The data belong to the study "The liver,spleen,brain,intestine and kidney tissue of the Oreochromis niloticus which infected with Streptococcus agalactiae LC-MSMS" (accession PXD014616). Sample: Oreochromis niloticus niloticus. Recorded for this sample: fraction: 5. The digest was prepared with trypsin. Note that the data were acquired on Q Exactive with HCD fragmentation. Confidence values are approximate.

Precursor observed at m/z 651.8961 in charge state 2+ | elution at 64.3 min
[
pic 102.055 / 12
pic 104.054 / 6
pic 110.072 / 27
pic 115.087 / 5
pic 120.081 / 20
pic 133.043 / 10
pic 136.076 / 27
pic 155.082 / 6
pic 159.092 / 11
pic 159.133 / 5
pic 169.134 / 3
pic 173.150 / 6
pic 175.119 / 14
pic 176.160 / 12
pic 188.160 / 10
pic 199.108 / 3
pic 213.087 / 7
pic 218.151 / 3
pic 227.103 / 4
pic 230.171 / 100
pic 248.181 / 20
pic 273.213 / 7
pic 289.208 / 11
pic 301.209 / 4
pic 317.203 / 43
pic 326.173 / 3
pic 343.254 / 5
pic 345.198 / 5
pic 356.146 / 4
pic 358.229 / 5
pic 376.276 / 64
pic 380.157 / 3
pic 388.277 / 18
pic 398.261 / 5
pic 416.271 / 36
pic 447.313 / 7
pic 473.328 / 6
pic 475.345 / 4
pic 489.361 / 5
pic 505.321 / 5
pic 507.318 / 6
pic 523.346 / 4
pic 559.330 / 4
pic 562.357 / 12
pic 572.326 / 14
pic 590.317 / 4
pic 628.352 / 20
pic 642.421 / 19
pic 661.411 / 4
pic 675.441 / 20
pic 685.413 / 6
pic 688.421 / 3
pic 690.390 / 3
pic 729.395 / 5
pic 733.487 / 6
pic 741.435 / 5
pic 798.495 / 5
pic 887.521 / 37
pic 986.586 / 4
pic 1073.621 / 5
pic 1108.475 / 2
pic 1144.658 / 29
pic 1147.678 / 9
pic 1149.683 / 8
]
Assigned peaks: 376.28 (y1), 562.36 (y2), 675.44 (y3), 887.52 (y5), 986.59 (y6), 317.20 (b1), 416.27 (b2), 628.35 (b4), 741.44 (b5), 398.26 (b2-H2O), 289.21 (a1), 388.28 (a2), 326.17 (internal-PDL), 159.09 (immonium W), 230.17 (cleaved tag)
Assignment: [TMT6plex]-SVPDLWK[TMT6plex]
ID confidence: 0.95
Competing matches: -
PTMs: a TMT 6/10/11-plex tag on the N-terminus and a TMT 6/10/11-plex tag on K7; Elemental formula: C56[13C]8H101N11[15N]2O15; Calculated mass: 1301.7749 Da; Precursor mass error: +2.1 ppm; Intensity explained: 49%; Bonds covered: 5 of 6; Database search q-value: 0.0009; Species: Oreochromis niloticus; Precursor neutral mass: 1301.778 Da; Order not shown by the fragments: P3-D4